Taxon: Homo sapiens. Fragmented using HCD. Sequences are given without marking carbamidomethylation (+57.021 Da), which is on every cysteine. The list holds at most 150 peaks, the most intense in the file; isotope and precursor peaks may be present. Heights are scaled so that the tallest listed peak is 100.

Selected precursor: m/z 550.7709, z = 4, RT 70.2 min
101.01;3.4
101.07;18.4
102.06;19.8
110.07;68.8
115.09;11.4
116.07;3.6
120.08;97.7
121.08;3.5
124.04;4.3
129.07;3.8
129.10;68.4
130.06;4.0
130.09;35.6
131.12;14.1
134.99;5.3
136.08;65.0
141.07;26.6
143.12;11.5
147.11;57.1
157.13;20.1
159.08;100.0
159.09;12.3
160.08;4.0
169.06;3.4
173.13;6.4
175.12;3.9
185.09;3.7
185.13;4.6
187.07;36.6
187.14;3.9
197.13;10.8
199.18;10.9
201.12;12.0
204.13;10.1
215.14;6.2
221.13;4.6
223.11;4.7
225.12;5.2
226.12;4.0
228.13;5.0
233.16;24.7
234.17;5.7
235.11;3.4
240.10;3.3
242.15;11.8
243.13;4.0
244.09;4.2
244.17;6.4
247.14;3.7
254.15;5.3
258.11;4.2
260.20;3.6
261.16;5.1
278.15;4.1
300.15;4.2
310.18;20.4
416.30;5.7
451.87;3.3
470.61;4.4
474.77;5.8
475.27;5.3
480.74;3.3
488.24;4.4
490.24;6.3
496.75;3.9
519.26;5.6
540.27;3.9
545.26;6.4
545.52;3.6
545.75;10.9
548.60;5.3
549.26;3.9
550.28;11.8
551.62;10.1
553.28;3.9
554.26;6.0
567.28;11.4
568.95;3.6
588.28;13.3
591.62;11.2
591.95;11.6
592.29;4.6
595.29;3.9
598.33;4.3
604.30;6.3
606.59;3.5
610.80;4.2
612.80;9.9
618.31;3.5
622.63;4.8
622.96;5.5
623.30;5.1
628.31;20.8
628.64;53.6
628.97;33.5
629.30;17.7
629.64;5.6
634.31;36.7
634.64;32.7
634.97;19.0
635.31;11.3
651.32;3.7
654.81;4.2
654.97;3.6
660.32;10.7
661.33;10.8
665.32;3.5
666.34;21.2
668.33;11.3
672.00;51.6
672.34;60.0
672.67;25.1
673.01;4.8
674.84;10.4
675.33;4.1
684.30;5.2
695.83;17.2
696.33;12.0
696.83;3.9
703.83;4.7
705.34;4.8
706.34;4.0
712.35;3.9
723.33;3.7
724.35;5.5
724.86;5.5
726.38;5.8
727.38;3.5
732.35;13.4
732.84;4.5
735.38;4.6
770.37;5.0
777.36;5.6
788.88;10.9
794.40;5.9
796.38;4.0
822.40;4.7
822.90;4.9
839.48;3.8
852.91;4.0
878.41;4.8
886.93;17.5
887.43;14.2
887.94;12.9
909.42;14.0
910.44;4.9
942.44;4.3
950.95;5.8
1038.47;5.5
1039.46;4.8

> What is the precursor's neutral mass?
2199.054 Da, found by subtracting 1.00728 from the m/z and multiplying the difference by 4.

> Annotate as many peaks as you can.
101.07 -> immonium Q | 102.06 -> immonium E | 110.07 -> immonium H | 129.10 -> y1-H2O | 130.09 -> y1-NH3 | 136.08 -> immonium Y | 147.11 -> y1 | 157.13 -> AL-CO internal | 159.08 -> a2 | 160.08 -> a2 iso1 | 169.06 -> b2-H2O | 185.13 -> AL internal | 187.07 -> b2 | 215.14 -> EL-CO internal | 225.12 -> EL-H2O internal | 228.13 -> QV internal | 240.10 -> QE-H2O internal | 242.15 -> LQ internal | 243.13 -> EL internal | 244.09 -> DQ internal | 258.11 -> QE internal | 300.15 -> b3 | 310.18 -> y2 | 545.26 -> b14^3+ | 548.60 -> y13^3+ | 549.26 -> y4-H2O | 567.28 -> y4 | 588.28 -> y9^2+ | 591.62 -> y14^3+ | 591.95 -> y14^3+ iso1 | 592.29 -> y14^3+ iso2 | 634.31 -> y15^3+ | 634.64 -> y15^3+ iso1 | 634.97 -> y15^3+ iso2 | 635.31 -> y15^3+ iso3 | 666.34 -> y5 | 672.00 -> y16^3+ | 672.34 -> y16^3+ iso1 | 672.67 -> y16^3+ iso2 | 673.01 -> y16^3+ iso3 | 703.83 -> b12^2+ | 777.36 -> y6-NH3 | 794.40 -> y6 | 822.40 -> y13^2+ | 822.90 -> y13^2+ iso1 | 878.41 -> y14-NH3^2+ | 886.93 -> y14^2+ | 887.43 -> y14^2+ iso1 | 887.94 -> y14^2+ iso2 | 909.42 -> y7 | 942.44 -> y15-NH3^2+ | 950.95 -> y15^2+ | 1038.47 -> y8

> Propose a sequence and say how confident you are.
DALQELRAQHEDQVEQYK
Confidence: 99%

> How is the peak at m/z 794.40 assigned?
The ion at m/z 794.40 is y6, corresponding to the last 6 residues (QVEQYK), charge 1+.

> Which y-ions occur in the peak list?
y1, y2, y4, y5, y6, y7, y8, y9, y13, y14, y15 and y16.